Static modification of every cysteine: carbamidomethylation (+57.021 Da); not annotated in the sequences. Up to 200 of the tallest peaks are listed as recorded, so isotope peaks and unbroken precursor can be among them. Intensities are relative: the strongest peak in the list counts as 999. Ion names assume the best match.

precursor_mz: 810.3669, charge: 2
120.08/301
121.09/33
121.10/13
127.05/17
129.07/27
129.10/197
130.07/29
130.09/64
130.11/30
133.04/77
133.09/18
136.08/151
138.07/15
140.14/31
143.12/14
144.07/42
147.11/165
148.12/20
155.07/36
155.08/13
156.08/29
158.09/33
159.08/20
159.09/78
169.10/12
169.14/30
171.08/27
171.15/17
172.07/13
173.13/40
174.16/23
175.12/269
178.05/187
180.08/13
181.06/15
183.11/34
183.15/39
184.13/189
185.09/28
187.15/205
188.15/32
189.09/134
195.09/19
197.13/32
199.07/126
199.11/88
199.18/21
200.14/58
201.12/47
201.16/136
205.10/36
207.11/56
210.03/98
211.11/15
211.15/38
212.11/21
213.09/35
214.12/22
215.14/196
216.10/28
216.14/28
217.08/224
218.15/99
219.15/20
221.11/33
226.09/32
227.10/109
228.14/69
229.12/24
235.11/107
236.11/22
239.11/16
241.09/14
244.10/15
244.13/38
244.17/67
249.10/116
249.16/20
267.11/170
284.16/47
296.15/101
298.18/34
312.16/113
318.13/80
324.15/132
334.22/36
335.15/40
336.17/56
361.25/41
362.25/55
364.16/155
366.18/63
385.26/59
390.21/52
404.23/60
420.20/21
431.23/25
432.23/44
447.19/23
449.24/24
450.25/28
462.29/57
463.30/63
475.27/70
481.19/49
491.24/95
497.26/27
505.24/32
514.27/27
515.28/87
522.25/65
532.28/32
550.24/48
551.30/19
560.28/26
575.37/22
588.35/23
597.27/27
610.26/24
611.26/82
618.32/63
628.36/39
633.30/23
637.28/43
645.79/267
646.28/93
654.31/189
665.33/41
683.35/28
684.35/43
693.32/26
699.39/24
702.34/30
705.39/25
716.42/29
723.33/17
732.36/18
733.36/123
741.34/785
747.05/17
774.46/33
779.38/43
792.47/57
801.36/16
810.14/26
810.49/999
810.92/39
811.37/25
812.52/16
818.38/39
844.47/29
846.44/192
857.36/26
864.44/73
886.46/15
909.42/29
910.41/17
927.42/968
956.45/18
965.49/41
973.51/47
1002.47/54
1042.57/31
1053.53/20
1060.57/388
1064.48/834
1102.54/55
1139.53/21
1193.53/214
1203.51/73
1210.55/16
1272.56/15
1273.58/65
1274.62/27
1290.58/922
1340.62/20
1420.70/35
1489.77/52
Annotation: y1+ (175.12), y2+ (335.15), y4+ (491.24), y5+ (654.31), y6+ (741.34), y7+ (927.42), y8+ (1064.48), y9+ (1193.53), y9++ (597.27), y10+ (1290.58), y10++ (645.79), y11++ (702.34), b2+ (217.08), b6+ (693.32), y1-NH3+ (158.09), y2-NH3+ (318.13), y5-NH3+ (637.28), y6-H2O+ (723.33), y10-H2O+ (1272.56), b2-H2O+ (199.07), b3-H2O+ (312.16), a2+ (189.09), a6+ (665.33), p-H2O++ (801.36), int(LP-CO) (183.15), int(TL-CO) (187.15), int(TL-H2O) (197.13), int(PE-CO) (199.11), int(LP) (211.15), int(TL) (215.14), int(PE) (227.10), int(EH-CO) (239.11), int(EH-H2O) (249.10), int(EH) (267.11), int(HW-CO) (296.15), int(HW) (324.15), int(PEH) (364.16), int(PEHW) (550.24), imm(C(cam)) (133.04), imm(Y) (136.08), imm(W) (159.09), int(TL-CO) M+1 (188.15), int(TL) M+1 (216.14)
Proposed sequence: DTLPEHWSYGVCR (99%)
Theoretical neutral mass: 1618.7198 Da; Mass error: -0.4 ppm; Share of listed intensity explained: 50%; From protein: Pleckstrin homology domain-containing family A member 7 (PLEKHA7, Q6IQ23); Position in protein: 9-21; Species: Homo sapiens

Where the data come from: The sample was taken from Homo sapiens. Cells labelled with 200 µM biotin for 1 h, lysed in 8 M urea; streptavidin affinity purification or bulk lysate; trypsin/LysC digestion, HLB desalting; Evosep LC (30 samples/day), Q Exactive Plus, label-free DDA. Sample conditions: strain: Jurkat clone E6-1; material: cells; medium: RPMI-1640 with 10% FBS. Cleaved with trypsin. Charge deconvolution was applied to those fragments whose charge was readable.